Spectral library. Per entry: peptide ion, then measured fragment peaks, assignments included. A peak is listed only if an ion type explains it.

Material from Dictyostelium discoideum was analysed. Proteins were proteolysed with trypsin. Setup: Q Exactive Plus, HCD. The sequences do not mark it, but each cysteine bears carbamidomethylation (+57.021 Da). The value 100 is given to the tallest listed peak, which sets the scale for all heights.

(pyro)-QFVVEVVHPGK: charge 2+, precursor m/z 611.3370
129.103 40 y1-18
130.087 19 y1-17
147.113 28 y1
187.107 11 y2-17
204.134 19 y2
231.113 21 a2
259.106 4 b2
283.178 5 y3-18
301.187 100 y3
328.188 13 int VVE
330.181 25 a3
336.203 24 int VVH
358.177 62 b3
420.233 27 y4-18
429.250 18 a4
432.749 16 y8^2+
438.248 30 y4
457.245 29 b4
465.245 23 int EVVH
482.287 4 y9^2+
537.317 23 y5
586.287 18 b5
636.380 36 y6
685.356 13 b6
747.416 11 y7-18
765.427 66 y7
864.492 30 y8
921.489 13 b8
Probability: 0.99

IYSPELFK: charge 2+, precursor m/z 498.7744
129.102 15 y1-18
130.085 6 y1-17
136.076 100 imm Y
147.113 11 y1
157.096 4 int SP-28
167.080 3 int SP-18
185.090 5 int SP
199.106 4 int PE-28
227.102 12 int PE
233.165 5 int LF-28
249.160 95 a2
251.101 2 int YS
261.158 1 int LF
277.153 31 b2
294.182 8 y2
296.121 3 int SPE-18
314.134 13 int SPE
317.183 1 y5^2+
340.187 7 int PEL
351.693 4 y6-18^2+
364.188 5 b3
390.200 1 int ELF
407.265 7 y3
489.771 10 p-18^2+
536.307 2 y4
633.361 16 y5
702.376 3 y6-18
720.394 60 y6
883.452 21 y7
Probability: 0.99

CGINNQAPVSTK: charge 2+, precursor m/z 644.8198
129.102 18 y1-18
130.085 11 y1-17
147.112 37 y1
169.133 10 int PV-28
190.064 10 a2
197.128 9 int PV
218.059 74 b2
243.108 12 int NQ
248.162 12 y2
303.147 16 a3
331.144 45 b3
335.192 51 y3
531.316 100 y5
602.352 33 y6
636.311 35 p-17^2+
844.459 10 y8
958.497 40 y9
Probability: 0.99